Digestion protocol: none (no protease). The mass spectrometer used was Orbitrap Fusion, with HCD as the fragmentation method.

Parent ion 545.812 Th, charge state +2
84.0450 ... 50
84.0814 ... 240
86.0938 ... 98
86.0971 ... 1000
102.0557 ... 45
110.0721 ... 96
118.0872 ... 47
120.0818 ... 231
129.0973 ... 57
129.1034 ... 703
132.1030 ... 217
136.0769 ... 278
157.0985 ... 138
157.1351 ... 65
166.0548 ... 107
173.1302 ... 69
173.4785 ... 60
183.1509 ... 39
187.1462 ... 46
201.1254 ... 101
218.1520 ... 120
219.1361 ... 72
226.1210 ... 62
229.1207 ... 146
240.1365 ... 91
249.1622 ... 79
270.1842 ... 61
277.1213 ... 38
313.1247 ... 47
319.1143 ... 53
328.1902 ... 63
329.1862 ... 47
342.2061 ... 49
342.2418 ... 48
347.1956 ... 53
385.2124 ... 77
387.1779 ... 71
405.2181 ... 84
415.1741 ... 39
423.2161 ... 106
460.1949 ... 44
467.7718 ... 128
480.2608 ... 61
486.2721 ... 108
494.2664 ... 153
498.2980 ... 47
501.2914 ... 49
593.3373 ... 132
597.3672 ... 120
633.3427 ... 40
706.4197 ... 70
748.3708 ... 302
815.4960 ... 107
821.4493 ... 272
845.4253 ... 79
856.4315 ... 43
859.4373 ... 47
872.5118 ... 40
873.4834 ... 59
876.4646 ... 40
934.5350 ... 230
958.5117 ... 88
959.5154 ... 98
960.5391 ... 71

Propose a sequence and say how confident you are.
GVIDLVFEKA
Probability: 0.99
Alternatives: none in contention

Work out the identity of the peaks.
  86.10 Imm-L/I
  129.10 a2
  821.45 y7
  84.08 Imm-K-NH3
  120.08 Imm-F
  934.54 y8
  494.27 y4
  229.12 ID internal
  157.10 b2
  593.34 y5
  467.77 y8++
  218.15 y2
  597.37 b6
  201.13 y2-NH3
  405.22 FEK internal
  385.21 b4
  706.42 y6
  328.19 VID internal
  270.18 b3
  873.48 b8
  347.20 y3
  84.05 Imm-E-H2O
  342.21 IDL internal
  501.29 b9++
  329.19 y3-H2O
  498.30 b5
  102.06 Imm-E
  277.12 FE internal

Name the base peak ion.
m/z 86.0971, ion Imm-L/I, the immonium ion of leucine or isoleucine.

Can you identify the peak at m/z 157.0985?
For m/z 157.0985, the assignment is b2: the first 2 residues (GV), charge 1+.

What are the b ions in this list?
b2, b3, b4, b5, b6, b8 and b9.